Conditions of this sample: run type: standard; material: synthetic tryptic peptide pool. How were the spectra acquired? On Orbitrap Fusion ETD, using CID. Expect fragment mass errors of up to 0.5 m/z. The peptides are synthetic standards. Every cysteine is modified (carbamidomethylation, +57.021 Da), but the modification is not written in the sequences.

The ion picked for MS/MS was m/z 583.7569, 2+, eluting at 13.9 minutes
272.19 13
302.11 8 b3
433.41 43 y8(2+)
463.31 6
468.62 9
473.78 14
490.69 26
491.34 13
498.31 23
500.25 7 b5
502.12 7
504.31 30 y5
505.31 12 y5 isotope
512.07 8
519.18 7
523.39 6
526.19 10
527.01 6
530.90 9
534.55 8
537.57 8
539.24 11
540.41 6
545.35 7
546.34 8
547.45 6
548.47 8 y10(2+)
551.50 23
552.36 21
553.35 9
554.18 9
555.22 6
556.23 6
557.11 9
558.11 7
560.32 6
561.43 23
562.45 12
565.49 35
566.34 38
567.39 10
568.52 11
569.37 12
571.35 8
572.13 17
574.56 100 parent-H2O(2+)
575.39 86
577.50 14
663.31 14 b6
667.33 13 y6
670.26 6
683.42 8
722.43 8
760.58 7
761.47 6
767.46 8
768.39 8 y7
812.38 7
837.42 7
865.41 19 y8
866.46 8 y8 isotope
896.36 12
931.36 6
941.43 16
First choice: ADDPTYGNSAR (very strong, 99%)
PTMs: none | Chemical formula: C47H71N15O20 | Explained intensity: 29% | Cleavages seen: 5 of 10 | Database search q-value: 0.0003 | Observed mass: 1165.499 Da | Order not shown by the fragments: G7-R11